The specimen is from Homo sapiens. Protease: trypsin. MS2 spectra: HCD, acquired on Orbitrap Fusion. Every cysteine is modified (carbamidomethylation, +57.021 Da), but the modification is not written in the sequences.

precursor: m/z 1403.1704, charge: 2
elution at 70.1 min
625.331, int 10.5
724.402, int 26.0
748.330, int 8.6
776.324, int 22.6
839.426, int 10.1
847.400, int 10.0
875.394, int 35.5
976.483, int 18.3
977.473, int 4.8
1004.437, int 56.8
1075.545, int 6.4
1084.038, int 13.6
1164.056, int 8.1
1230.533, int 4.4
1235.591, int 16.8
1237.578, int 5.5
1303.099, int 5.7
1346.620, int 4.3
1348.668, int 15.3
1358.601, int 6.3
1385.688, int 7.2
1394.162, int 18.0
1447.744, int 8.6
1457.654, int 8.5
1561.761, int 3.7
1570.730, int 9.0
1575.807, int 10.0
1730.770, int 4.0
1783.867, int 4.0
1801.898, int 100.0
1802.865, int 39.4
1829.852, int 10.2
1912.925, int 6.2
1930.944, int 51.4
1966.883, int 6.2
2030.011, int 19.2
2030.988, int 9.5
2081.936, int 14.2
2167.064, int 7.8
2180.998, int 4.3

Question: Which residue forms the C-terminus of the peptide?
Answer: R = arginine.

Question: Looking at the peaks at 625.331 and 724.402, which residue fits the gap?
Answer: Observed difference: 99.071. Matching residue: valine (V). Residue mass: 99.068.

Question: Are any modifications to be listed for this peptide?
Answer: No reportable modification.

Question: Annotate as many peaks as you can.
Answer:
y5: 625.331
y6 +V: 724.402
y7 +D: 839.426
y8 +H: 976.483
y9 +V: 1075.545
y10 +C: 1235.591
y11 +I: 1348.668
y12 +V: 1447.744
y13 +Q: 1575.807
y15 +PE: 1801.898
y16 +E: 1930.944
y17 +V: 2030.011
y18 +H: 2167.064
y18++: 1084.038
y19++ +C: 1164.056
y20++ +F: 1237.578
y21++ +M: 1303.099
y22++ +S: 1346.620
b6: 776.324
b7 +V: 875.394
b8 +E: 1004.437
b10 +PE: 1230.533
b11 +Q: 1358.601
b12 +V: 1457.654
b13 +I: 1570.730
b14 +C: 1730.770
b15 +V: 1829.852
b16 +H: 1966.883
b17 +D: 2081.936
b18 +V: 2180.998
y15-H2O: 1783.867
y16-H2O: 1912.925
a6: 748.330
a7: 847.400
precursor-H2O++: 1394.162

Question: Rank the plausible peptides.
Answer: ISMFCHVEPEQVICVHDVSSIYR - 99%

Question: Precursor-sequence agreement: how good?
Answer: The deviation from the calculated m/z of 1403.1615 is +6.3 ppm.

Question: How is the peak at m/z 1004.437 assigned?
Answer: The signal at m/z 1004.437 corresponds to b8, namely the first 8 residues (ISMFCHVE), charge 1+.

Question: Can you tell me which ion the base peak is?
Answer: m/z 1801.898 is assigned as y15, that is, the last 15 residues (PEQVICVHDVSSIYR), charge 1+.

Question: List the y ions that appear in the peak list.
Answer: y5, y6, y7, y8, y9, y10, y11, y12, y13, y15, y16, y17, y18, y19, y20, y21 and y22.